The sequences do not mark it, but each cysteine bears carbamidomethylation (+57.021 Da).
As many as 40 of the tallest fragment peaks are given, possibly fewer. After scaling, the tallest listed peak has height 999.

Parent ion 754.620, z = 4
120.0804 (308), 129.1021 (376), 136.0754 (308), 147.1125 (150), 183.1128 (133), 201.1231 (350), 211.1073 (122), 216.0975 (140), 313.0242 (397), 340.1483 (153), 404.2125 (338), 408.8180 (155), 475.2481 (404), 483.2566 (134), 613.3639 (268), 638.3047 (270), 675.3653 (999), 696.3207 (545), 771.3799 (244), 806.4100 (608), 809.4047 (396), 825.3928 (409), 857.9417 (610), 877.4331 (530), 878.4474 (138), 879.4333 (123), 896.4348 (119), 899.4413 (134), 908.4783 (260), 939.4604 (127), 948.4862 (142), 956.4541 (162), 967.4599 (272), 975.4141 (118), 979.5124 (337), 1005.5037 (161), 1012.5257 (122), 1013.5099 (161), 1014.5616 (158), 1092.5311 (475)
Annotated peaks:
147.11	y1
404.21	y4
475.25	y5
675.37	y7
806.41	y8
877.43	y9
948.49	y10
1005.50	y11
1092.53	y12
956.45	b8
129.10	y1-H2O
211.11	b2-H2O
340.15	b3-H2O
696.32	b6-H2O
809.40	b7-H2O
825.39	b14-NH3 2+
201.12	a2
216.10	internal ASG
483.26	internal PEKQ
Peptide candidates:
- EVELNELEPEKQPMNAASGAAMSLAGAEK isolated at M+1 (probable, 85%)
Molecular formula: C126H208N34O47S2 | Theoretical neutral mass: 3013.4373 Da | Source protein: Amino acid transporter heavy chain SLC3A2 (SLC3A2, P08195) | Measured neutral mass: 3014.451 Da (M+1 peak) | Stretches of unproven order: E1-E8, P9-A17, S23-L24, G26-E28

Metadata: Material from Homo sapiens was analysed. Cleavage enzyme: trypsin. Fragment ions were generated by HCD.